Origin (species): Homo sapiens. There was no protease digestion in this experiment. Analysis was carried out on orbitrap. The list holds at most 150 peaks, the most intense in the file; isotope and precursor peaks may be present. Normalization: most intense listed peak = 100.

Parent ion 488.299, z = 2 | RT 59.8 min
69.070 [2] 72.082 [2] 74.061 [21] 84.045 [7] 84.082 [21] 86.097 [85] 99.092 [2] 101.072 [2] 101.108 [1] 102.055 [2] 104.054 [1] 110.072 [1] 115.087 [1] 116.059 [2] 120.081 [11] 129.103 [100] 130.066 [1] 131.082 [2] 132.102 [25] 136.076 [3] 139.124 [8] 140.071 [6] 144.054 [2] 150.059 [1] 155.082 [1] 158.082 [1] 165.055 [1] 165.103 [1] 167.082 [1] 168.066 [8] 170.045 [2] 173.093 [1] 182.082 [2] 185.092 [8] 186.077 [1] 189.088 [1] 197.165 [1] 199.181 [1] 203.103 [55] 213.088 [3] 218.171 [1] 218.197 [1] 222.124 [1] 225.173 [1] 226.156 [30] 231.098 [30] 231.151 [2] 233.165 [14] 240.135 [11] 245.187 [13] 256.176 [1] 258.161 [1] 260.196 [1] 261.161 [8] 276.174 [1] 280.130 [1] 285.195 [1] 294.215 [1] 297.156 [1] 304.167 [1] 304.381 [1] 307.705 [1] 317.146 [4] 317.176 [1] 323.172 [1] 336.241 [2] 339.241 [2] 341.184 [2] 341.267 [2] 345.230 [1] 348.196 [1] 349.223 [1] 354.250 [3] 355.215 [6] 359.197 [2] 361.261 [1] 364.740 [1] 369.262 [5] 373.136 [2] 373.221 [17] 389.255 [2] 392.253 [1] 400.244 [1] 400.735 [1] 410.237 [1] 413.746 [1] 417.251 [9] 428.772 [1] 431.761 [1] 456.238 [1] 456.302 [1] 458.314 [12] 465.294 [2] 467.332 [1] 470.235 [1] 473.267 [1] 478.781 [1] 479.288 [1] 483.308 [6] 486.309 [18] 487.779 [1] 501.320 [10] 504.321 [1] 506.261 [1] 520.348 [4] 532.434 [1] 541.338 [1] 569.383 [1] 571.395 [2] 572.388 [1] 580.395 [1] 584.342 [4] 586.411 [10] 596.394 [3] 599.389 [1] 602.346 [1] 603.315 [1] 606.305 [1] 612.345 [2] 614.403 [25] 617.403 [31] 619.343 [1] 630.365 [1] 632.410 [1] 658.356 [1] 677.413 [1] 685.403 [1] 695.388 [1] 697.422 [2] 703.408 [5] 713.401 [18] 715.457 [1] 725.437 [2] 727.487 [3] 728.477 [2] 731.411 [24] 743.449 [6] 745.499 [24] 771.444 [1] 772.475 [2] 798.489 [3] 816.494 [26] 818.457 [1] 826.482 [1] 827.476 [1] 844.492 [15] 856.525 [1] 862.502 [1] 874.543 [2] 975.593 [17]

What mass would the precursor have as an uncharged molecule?
Evaluating 2 × (m/z − 1.00728) gives 974.583 Da.

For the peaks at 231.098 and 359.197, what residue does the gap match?
A difference of 128.099 is observed; it matches lysine (K), residue mass 128.095.

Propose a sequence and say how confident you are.
TEKPKFIL, very high, 99%

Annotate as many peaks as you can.
74.061 = a(1); 84.045 = imm. E-H2O; 84.082 = imm. K-NH3; 86.097 = imm. L/I; 101.108 = imm. K; 102.055 = imm. E; 120.081 = imm. F; 132.102 = y(1); 203.103 = a(2); 213.088 = b(2)-H2O; 226.156 = internal-KP; 231.098 = b(2); 233.165 = internal-FI-CO; 245.187 = y(2); 261.161 = internal-FI; 276.174 = internal-KF; 341.184 = b(3)-H2O; 354.250 = internal-KPK; 359.197 = b(3); 364.740 = y(6)-NH3++; 389.255 = internal-KFI; 392.253 = y(3); 413.746 = b(7)-H2O++; 428.772 = y(7)-H2O++; 479.288 = precursor-H2O++; 486.309 = internal-PKFI; 501.320 = internal-KPKF; 520.348 = y(4); 584.342 = b(5); 617.403 = y(5); 713.401 = b(6)-H2O; 728.477 = y(6)-NH3; 731.411 = b(6); 745.499 = y(6); 826.482 = b(7)-H2O; 827.476 = b(7)-NH3; 844.492 = b(7); 856.525 = y(7)-H2O; 874.543 = y(7); 975.593 = precursor